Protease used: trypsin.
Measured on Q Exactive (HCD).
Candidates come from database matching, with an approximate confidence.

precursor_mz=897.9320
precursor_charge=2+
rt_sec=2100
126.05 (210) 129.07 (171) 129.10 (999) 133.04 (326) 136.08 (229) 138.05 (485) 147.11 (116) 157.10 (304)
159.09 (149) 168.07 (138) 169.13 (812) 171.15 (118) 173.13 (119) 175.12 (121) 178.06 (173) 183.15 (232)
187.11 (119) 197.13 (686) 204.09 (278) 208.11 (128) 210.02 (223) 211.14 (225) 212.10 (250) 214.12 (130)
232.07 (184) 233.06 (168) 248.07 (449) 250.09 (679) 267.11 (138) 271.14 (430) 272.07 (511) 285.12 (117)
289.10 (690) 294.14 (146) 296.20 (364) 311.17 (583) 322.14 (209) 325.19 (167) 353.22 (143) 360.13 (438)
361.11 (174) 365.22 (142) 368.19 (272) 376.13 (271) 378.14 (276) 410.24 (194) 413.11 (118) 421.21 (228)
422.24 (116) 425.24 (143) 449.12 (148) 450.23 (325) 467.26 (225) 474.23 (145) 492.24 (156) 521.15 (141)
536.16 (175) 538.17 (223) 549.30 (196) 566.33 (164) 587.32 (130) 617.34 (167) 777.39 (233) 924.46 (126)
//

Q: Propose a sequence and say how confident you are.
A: GVNPVVSYAVALSC[+57.0215]QC[+57.0215]A
Confidence: confident, 99%
Not ruled out: none

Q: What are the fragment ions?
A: 129.10 [a2], 250.09 [y2], 311.17 [internal VNP], 360.13 [y3-18], 271.14 [b3], 296.20 [internal PVV], 133.04 [imm C(cam)], 450.23 [b5-17], 157.10 [b2], 378.14 [y3], 368.19 [b4], 376.13 [internal SC[+57.0215]Q], 136.08 [imm Y], 421.21 [internal VSYA], 467.26 [b5], 538.17 [y4], 322.14 [internal SYA], 549.30 [b6-17], 410.24 [internal VNPV], 232.07 [y2-18], 536.16 [internal SC[+57.0215]QC[+57.0215]], 361.11 [y3-17], 566.33 [b6], 521.15 [y4-17]

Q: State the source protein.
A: Choriogonadotropin subunit beta variant 1 (CGB1, A6NKQ9), residues 125 to 141; it is shared, with other genes numbering 3.